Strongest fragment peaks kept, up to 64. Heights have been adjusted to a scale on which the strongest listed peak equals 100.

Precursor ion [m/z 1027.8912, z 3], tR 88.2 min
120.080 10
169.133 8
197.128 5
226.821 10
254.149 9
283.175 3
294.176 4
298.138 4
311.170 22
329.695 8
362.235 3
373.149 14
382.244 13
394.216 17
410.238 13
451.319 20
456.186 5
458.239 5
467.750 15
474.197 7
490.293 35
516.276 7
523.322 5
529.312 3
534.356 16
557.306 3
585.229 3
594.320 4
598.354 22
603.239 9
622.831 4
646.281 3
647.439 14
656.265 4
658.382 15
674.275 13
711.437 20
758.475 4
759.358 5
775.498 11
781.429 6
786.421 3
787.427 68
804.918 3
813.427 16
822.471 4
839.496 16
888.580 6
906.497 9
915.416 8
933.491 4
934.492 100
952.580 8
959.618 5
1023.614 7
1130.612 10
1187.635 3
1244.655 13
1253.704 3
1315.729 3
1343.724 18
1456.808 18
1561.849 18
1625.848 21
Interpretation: [+304.2071]-GQPAEFPVGGVIPGW[+31.9898]TEALQLM[+15.9949]K[+304.2071]
Probability: 85%
Modifications: a TMTpro tag on the N-terminus, dioxidation on W15, oxidation on M22 and a TMTpro tag on K23; Chemical formula: C128[13C]14H223N29[15N]4O40S; Mass error: +0.5 ppm; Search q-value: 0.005; Protein: Peptidyl-prolyl cis-trans isomerase (fkpA, Q6MK44); Species: Bdellovibrio bacteriovorus; Observed mass: 3080.652 Da; Order not shown by the fragments: P3-A4, P7-V8, P13-W15, T16-E17
Annotation: {"y1": 451.32, "y2": 598.35, "y3": 711.44, "y4": 839.50, "y5": 952.58, "y6": 1023.61, "y8": 1253.70, "y11": 1625.85, "y11++": 813.43, "b1": 362.24, "b2": 490.29, "b4": 658.38, "b5": 787.43, "b6": 934.49, "b8": 1130.61, "b9": 1187.64, "b10": 1244.66, "b11": 1343.72, "b12": 1456.81, "y2-CH4SO": 534.36, "y3-CH4SO": 647.44, "y4-CH4SO": 775.50, "y4-NH3": 822.47, "y5-CH4SO": 888.58, "y6-CH4SO": 959.62, "y11-CH4SO": 1561.85, "y11-CH4SO++": 781.43, "y11-NH3++": 804.92, "a6": 906.50, "a11": 1315.73, "internal PV-CO": 169.13, "internal PV": 197.13, "internal PVG": 254.15, "internal PAE": 298.14, "internal PVGG": 311.17, "internal PGW[+31.9898]": 373.15, "internal PVGGV": 410.24, "internal PGW[+31.9898]T": 474.20, "internal PVGGVI": 523.32, "internal PGW[+31.9898]TE": 603.24, "internal PGW[+31.9898]TEA": 674.28, "F immonium": 120.08}

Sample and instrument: For digestion, trypsin was used. The mass spectrometer was Orbitrap Fusion Lumos.